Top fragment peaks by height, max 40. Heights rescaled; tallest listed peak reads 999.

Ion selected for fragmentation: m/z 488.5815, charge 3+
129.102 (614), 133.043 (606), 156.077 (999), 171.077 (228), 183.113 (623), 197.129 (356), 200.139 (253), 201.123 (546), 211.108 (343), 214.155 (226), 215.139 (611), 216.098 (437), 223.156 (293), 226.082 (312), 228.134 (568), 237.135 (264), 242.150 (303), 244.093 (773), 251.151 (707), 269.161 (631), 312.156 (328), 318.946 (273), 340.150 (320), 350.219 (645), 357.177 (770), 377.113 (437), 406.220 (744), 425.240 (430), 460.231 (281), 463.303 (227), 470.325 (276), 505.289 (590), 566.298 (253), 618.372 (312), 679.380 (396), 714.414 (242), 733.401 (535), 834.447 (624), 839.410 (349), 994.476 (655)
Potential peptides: {"LNEIC(+57.02)TDIVHLH": 0.99}
Molecular formula: C63H102N18O20S | Calculated monoisotopic mass: 1462.7238 Da | Error: -0.8 ppm | Cleavages seen: 10 of 11 | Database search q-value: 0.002 | Protein's organism: Caenorhabditis elegans | Cleavage: one end was not made by the enzyme
Fragment matches:
ion	m/z
imm(C(cam))	133.04
y1	156.08
a2	200.14
b2-NH3	211.11
b2	228.13
y2-H2O	251.15
y2	269.16
b3-NH3	340.15
int. IVH	350.22
b3	357.18
int. C(+57.02)TD	377.11
y3	406.22
int. IVHL	463.30
y4	505.29
y5	618.37
y6	733.40
y7	834.45
y8	994.48

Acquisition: Source species: Caenorhabditis elegans. The proteins underwent chymotrypsin digestion.